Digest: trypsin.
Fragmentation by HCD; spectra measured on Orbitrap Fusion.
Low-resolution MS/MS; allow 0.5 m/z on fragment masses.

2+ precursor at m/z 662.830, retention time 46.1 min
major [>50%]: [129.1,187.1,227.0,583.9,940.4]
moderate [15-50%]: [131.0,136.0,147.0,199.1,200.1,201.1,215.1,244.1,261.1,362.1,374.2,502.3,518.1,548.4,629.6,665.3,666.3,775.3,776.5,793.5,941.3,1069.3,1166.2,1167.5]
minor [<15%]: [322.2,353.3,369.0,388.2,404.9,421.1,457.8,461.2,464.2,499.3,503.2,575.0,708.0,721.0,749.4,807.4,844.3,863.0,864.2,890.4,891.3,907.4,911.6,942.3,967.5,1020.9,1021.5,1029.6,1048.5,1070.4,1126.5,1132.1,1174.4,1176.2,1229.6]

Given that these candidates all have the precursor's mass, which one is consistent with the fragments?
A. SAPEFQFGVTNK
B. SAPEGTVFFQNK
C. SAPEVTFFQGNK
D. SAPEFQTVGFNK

A

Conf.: 99%
Identified fragments:
* 583.9 = y10(2+)
* 129.1 = y1-H2O
* 940.4 = y8
* 665.3 = y6
* 147.0 = y1
* 793.5 = y7
* 362.1 = y3
* 1069.3 = y9
* 518.1 = y5
* 941.3 = y8 13C
* 131.0 = a2
* 1166.2 = y10
* 666.3 = y6 13C
* 775.3 = y7-H2O
* 261.1 = y2
* 461.2 = y4
* 1070.4 = y9 13C
* 807.4 = b7